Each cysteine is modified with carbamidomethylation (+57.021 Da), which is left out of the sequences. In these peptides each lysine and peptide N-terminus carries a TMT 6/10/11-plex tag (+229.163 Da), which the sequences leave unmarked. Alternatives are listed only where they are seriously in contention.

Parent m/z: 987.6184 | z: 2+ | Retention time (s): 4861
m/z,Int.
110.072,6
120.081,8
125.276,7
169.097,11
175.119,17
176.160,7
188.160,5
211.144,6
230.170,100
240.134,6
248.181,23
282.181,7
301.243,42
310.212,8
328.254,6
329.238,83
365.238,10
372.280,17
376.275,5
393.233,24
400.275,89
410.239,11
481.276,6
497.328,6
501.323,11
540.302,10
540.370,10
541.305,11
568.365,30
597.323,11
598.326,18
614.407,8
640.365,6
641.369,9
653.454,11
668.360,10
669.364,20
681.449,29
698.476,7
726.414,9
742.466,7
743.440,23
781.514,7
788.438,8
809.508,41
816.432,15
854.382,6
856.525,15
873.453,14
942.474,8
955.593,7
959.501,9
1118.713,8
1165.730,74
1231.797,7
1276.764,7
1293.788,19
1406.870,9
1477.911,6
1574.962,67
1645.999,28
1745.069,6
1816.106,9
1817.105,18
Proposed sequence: VAPALQPLVLPTGLTVR (prob. 99%)
PTMs: only the fixed ones | Chemical formula: C89[13C]4H161N22[15N]O23 | Backbone bonds with an ion: 10 of 16 | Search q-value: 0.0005 | Stretches of unproven order: P7-L8, P11-V16
Fragment ions: internal AP 169.097 | y1 175.119 | internal PL 211.144 | intact tag 230.170 | internal APA 240.134 | internal PAL 282.181 | a1 301.243 | internal PLV 310.212 | b1 329.238 | a2 372.280 | b2 400.275 | internal PALQ 410.239 | b3 497.328 | a4 540.370 | b4 568.365 | a5 653.454 | b5 681.449 | y7-NH3 726.414 | y7 743.440 | a6 781.514 | b6 809.508 | y8 856.525 | y9 955.593 | b9 1118.713 | y11 1165.730 | b10 1231.797 | y12-NH3 1276.764 | y12 1293.788 | y13 1406.870 | y14 1477.911 | y15 1574.962 | y16 1645.999

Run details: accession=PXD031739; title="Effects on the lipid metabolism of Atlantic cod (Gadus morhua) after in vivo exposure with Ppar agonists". The sample was sourced from Gadus morhua. The sample: material: liver. Proteins were cut into peptides with trypsin. The instrument in this experiment was Q Exactive; ions were fragmented by HCD.